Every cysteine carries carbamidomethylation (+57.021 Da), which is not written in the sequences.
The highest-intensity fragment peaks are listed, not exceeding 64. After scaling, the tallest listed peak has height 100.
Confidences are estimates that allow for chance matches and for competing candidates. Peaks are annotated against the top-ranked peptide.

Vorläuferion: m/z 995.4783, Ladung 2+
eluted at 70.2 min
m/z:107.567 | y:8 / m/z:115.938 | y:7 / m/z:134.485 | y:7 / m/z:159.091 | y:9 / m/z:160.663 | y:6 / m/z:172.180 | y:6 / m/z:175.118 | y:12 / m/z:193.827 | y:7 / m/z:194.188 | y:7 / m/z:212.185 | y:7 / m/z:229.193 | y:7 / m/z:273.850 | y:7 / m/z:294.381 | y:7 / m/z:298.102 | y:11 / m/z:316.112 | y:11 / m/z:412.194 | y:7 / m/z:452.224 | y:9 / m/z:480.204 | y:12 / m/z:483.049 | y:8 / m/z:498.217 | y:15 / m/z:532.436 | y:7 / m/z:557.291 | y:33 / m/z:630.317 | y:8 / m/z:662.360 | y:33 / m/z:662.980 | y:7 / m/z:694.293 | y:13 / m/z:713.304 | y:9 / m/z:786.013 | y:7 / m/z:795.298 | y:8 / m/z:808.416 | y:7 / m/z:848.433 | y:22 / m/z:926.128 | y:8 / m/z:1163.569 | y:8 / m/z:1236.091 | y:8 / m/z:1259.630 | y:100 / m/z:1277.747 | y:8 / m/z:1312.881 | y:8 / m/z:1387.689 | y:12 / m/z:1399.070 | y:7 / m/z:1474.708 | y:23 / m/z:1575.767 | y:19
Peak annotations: y1 at 175.118, y3 at 452.224, y5 at 662.360, y6 at 848.433, y9 at 1259.630, y9^2 at 630.317, y10 at 1387.689, y11 at 1474.708, y12 at 1575.767, b3 at 316.112, b3-H2O at 298.102, b5-H2O at 498.217, b7-H2O at 713.304, internal-QPW at 412.194, internal-PWQWPI at 808.416, W immonium at 159.091
Potential peptides:
  EGEVTSQPWQWPINYR (confidence 99%)
Modifications: none | Chemical formula: C91H128N24O27 | Theoretical neutral mass: 1988.9381 Da | Error: +2.0 ppm | Share of listed intensity explained: 59% | Residues whose order the peaks leave open: E1-E3, P8-Q10, P12-I13, N14-Y15

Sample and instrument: The specimen is from Actinia fragacea. Experimental condition: material: nematocysts; extract: SDT buffer protein extract, trypsin digest. Proteolysis was carried out with trypsin. Run on Q Exactive HF.